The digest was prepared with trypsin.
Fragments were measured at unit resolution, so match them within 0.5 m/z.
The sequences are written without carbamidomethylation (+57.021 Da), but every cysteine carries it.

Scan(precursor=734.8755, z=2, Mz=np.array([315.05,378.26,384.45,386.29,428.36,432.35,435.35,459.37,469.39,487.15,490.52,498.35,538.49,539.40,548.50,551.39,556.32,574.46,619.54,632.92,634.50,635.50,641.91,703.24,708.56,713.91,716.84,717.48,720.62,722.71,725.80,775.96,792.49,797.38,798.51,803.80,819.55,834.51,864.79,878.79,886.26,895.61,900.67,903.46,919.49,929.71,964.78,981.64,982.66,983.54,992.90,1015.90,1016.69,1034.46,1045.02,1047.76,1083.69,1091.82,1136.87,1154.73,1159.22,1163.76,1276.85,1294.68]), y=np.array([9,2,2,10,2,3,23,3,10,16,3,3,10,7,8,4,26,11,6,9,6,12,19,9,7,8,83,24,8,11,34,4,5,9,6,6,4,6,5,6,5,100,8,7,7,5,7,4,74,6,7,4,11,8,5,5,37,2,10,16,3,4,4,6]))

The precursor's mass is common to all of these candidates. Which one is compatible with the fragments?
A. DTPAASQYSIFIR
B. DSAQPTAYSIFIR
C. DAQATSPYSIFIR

C

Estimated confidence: near certain, 99%
Peak labels:
435.35  y3
548.50  y4
635.50  y5
895.61  y7
982.66  y8
1083.69  y9
1154.73  y10
641.91  y11^2
386.29  b4
574.46  b6
834.51  b8
1034.46  b10
1294.68  b12
632.92  y11-H2O^2
469.39  b5-H2O
556.32  b6-H2O
903.46  b9-H2O
1016.69  b10-H2O
1163.76  b11-H2O
1276.85  b12-H2O
459.37  a5
725.80  precursor-H2O^2
983.54  y8+i